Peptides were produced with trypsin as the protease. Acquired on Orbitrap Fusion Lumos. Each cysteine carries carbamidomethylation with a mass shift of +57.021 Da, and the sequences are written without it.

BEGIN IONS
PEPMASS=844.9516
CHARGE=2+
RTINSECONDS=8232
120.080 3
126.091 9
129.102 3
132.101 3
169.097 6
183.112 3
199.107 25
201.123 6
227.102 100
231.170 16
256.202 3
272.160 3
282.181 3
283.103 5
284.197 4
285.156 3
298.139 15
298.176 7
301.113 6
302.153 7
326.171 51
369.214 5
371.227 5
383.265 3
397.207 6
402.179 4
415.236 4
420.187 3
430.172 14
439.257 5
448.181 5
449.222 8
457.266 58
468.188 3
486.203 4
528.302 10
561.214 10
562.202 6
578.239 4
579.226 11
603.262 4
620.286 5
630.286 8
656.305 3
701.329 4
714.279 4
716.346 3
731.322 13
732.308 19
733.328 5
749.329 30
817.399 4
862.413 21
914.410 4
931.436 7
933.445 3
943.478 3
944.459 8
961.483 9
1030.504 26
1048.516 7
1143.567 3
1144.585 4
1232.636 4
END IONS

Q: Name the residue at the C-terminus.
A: L/I (leucine or isoleucine).

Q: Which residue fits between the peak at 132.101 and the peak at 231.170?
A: A difference of 99.069 is observed; it matches valine (V), residue mass 99.068.

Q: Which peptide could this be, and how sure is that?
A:
#1 EGNFMK(ac)IVSLAPEVL [90%]

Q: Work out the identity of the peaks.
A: 132.10 is y_1; 231.17 is y_2; 457.27 is y_4; 528.30 is y_5; 301.11 is b_3; 448.18 is b_4; 579.23 is b_5; 749.33 is b_6; 862.41 is b_7; 961.48 is b_8; 1048.52 is b_9; 1232.64 is b_11; 439.26 is y_4-18; 283.10 is b_3-18; 430.17 is b_4-18; 561.21 is b_5-18; 562.20 is b_5-17; 731.32 is b_6-18; 732.31 is b_6-17; 943.48 is b_8-18; 944.46 is b_8-17; 1030.50 is b_9-18; 1144.59 is b_10-17; 420.19 is a_4; 169.10 is int AP; 183.11 is int SL-18; 199.11 is int PE-28; 201.12 is int SL; 227.10 is int PE; 256.20 is int K(ac)I-28; 272.16 is int SLA; 282.18 is int LAP; 284.20 is int K(ac)I; 298.14 is int APE; 302.15 is int MK(ac); 326.17 is int PEV; 369.21 is int SLAP; 371.23 is int VSLA; 383.27 is int K(ac)IV; 397.21 is int APEV; 415.24 is int MK(ac)I; 449.22 is int FMK(ac); 120.08 is immonium F; 126.09 is immonium K(ac)-17

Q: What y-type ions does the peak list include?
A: y1, y2, y4 and y5.